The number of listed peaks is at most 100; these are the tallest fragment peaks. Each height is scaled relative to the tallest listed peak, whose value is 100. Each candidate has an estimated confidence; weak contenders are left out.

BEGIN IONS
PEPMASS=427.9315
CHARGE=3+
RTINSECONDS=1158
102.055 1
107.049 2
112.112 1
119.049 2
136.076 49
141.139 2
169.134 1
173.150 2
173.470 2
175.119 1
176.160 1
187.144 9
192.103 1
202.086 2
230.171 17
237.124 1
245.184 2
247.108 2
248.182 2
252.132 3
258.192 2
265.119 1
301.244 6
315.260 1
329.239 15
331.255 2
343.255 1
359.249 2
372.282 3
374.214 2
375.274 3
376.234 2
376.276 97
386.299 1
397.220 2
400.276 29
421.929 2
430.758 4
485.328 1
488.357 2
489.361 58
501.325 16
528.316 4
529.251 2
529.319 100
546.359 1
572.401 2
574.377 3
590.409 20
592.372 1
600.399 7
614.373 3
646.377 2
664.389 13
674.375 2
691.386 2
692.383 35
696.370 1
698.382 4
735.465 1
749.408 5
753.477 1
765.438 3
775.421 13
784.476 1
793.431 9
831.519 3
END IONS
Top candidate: [+229.1629]-VAEYTLK[+229.1629]
Probability correct: 99%
Modifications: a TMT 6/10/11-plex tag on the N-terminus and a TMT 6/10/11-plex tag on K7
Chemical formula: C54[13C]8H102N10[15N]2O16
Matched intensity: 84%
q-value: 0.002
Source protein: Fructose-bisphosphate aldolase 1, chloroplastic (ALDCHL, Q42690)
Organism: Chlamydomonas reinhardtii
Matched peaks: [(376.276, "y1+ +K[+229.1629]"), (489.361, "y2+ +L"), (245.184, "y2++"), (590.409, "y3+ +T"), (753.477, "y4+ +Y"), (329.239, "b1+ +[+229.1629]-V"), (400.276, "b2+ +A"), (529.319, "b3+ +E"), (692.383, "b4+ +Y"), (793.431, "b5+ +T"), (359.249, "y1-NH3+"), (572.401, "y3-H2O+"), (735.465, "y4-H2O+"), (674.375, "b4-H2O+"), (775.421, "b5-H2O+"), (301.244, "a1+"), (372.282, "a2+"), (501.325, "a3+"), (664.389, "a4+"), (765.438, "a5+"), (421.929, "precursor-H2O+++"), (237.124, "internal-YT-CO"), (247.108, "internal-YT-H2O"), (265.119, "internal-YT"), (102.055, "immonium E"), (136.076, "immonium Y"), (230.171, "whole tag")]

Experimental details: The sample material stems from Chlamydomonas reinhardtii. Sample conditions: material: extracellular vesicles from culture medium. Proteins were digested with trypsin. Acquired on Orbitrap Fusion with HCD.